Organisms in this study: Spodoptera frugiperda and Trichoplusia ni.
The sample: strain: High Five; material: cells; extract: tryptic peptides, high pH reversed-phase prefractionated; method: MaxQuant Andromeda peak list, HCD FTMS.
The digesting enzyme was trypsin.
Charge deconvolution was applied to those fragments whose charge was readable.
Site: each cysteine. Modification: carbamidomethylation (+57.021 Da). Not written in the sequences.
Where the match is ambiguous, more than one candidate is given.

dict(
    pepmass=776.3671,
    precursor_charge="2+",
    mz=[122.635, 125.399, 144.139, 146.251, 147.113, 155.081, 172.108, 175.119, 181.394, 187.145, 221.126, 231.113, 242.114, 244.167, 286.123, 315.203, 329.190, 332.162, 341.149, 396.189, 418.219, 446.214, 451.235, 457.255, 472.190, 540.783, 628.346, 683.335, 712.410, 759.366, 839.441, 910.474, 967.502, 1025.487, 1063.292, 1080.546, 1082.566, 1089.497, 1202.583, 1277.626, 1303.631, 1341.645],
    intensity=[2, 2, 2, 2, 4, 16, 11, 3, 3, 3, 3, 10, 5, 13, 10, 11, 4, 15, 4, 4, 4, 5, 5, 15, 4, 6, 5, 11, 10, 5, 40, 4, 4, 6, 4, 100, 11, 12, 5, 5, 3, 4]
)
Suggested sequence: GEPGMP[Oxidation]GAPGLDGAPGR
Match probability: 98%
PTMs: oxidation on P6
Chemical formula: C64H102N20O23S
Monoisotopic mass: 1550.7147 Da
Protein: Collagen alpha-1(IV) chain (LOC113501210, A0A7E5WBL6)
Organism: Trichoplusia ni
Stretches of unproven order: G1-E2, P3-G4, P9-D12, G13-A14, P15-G16
Peak identities: {"175.12": "y1", "329.19": "y3", "457.26": "y5", "839.44": "y9", "910.47": "y10", "967.50": "y11", "1080.55": "y12", "540.78": "y12++", "683.34": "y15++", "341.15": "b4", "472.19": "b5", "155.08": "PG internal", "242.11": "P[Oxidation]GA internal", "286.12": "PGM internal", "396.19": "P[Oxidation]GAPG internal"}